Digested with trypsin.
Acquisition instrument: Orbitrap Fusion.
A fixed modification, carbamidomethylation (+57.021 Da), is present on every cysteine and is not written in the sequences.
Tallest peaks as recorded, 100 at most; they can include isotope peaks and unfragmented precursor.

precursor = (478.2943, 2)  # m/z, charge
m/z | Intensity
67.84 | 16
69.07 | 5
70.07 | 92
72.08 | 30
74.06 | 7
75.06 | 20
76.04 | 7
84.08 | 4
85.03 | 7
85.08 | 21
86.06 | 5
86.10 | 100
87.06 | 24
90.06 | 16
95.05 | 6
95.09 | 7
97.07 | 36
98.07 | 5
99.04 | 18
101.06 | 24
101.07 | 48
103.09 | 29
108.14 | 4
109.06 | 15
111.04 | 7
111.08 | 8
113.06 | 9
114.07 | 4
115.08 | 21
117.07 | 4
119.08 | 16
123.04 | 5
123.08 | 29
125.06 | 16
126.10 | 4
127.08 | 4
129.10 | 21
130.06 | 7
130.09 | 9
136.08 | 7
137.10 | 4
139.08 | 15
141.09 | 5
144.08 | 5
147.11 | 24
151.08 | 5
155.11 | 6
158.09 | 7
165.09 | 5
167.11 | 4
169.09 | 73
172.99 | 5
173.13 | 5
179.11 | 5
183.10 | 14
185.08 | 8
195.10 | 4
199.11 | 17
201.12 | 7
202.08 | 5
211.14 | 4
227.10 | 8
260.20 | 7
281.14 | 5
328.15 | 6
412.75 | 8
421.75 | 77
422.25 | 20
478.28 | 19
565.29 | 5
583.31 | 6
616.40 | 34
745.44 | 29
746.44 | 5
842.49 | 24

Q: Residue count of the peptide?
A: 9 residues.

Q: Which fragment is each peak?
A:
- y1, 147.11
- y2, 260.20
- y6, 616.40
- y7, 745.44
- y8, 842.49
- y8(2+), 421.75
- b2, 211.14
- y1-H2O, 129.10
- y1-NH3, 130.09
- y8-H2O(2+), 412.75
- internal PET, 328.15
- internal PETLAA, 583.31
- imm(P), 70.07
- imm(T), 74.06
- imm(K-NH3), 84.08
- imm(L/I), 86.10
- y8(2+) iso1, 422.25
- y7 iso1, 746.44

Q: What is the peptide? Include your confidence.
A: IPETLAALK
Match confidence: very high

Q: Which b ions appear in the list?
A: b2.

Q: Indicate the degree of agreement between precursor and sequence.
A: theoretical_mz=478.2948; error=-1.0 ppm.

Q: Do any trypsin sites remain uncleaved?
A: Missed sites: 0.

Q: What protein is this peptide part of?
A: Metallo-beta-lactamase domain-containing protein (CHLRE_13g575750v5, A0A2K3CZZ5), residues 378 to 386.